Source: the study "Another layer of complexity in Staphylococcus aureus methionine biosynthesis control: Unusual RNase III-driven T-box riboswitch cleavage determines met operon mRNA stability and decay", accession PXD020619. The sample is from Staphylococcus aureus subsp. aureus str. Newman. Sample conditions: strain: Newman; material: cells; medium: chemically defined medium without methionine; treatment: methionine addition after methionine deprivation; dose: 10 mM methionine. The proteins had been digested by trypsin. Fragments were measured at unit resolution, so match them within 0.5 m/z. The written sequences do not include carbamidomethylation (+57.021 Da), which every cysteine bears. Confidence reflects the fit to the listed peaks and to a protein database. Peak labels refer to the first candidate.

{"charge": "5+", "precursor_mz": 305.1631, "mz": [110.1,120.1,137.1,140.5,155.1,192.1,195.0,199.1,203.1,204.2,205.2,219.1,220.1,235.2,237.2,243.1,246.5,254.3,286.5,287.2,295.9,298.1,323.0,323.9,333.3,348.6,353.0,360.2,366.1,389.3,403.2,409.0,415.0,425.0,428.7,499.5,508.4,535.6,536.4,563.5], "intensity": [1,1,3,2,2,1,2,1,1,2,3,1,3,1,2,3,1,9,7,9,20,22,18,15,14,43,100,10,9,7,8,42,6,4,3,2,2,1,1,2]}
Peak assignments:
m/z 360.2: y6^2
m/z 428.7: y7^2
m/z 415.0: y10^3
m/z 205.2: b3^2
m/z 499.5: b8^2
m/z 333.3: b8^3
m/z 563.5: b9^2
m/z 137.1: y1-H2O
m/z 409.0: b3 or y10-H2O^3
Proposed peptide: LR(+10)EEQHGHQIEK(+8)
Conf.: good
Mods: a heavy SILAC label on R2 and a heavy SILAC label on K12
Elemental formula: C51[13C]12H102N16[15N]6O21
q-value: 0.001
Protein: Ketol-acid reductoisomerase (NADP(+)) (ilvC, A6QIQ2)
Location: 304-315
Species: Staphylococcus aureus
Neutral mass: 1520.779 Da
Residues the ladder does not order: L1-R2, E4-Q5, G7-H8, I10-K12